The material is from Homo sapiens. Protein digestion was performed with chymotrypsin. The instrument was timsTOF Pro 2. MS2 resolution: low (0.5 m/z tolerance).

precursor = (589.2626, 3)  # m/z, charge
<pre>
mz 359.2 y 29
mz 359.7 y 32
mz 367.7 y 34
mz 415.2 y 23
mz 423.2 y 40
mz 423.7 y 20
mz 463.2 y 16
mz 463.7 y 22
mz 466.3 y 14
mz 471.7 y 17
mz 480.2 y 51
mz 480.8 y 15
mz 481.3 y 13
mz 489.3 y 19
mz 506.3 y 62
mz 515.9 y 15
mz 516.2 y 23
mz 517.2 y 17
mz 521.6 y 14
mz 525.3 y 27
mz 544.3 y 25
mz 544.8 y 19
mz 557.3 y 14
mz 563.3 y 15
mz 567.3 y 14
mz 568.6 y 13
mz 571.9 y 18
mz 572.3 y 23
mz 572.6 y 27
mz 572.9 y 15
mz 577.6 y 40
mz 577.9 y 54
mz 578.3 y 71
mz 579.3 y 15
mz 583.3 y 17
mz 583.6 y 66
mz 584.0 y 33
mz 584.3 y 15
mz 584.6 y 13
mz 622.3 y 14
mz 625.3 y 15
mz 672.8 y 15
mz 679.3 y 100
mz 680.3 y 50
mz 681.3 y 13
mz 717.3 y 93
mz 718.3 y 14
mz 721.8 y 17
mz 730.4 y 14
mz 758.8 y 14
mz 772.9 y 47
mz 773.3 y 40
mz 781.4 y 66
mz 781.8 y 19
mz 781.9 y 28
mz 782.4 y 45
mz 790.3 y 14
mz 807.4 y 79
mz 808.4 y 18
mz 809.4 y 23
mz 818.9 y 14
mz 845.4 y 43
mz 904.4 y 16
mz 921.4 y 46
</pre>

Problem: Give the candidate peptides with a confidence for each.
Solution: {"DSRFPNQNQTRNCW": 0.99}

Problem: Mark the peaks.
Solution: y4 at 578.3 | y5 at 679.3 | y6 at 807.4 | y7 at 921.4 | y8²⁺ at 525.3 | b3 at 359.2 | b4 at 506.3 | b6 at 717.3 | b7 at 845.4 | b7²⁺ at 423.2 | b8²⁺ at 480.2 | b9²⁺ at 544.3 | b11²⁺ at 672.8 | b13²⁺ at 781.4 | y6-NH3 at 790.3 | b4-NH3 at 489.3 | precursor-H2O³⁺ at 583.6 | y4 13C at 579.3 | y5 13C at 680.3 | b6 13C at 718.3 | y6 13C at 808.4

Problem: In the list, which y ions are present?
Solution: y4, y5, y6, y7 and y8.

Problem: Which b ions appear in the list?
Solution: b3, b4, b6, b7, b8, b9, b11 and b13.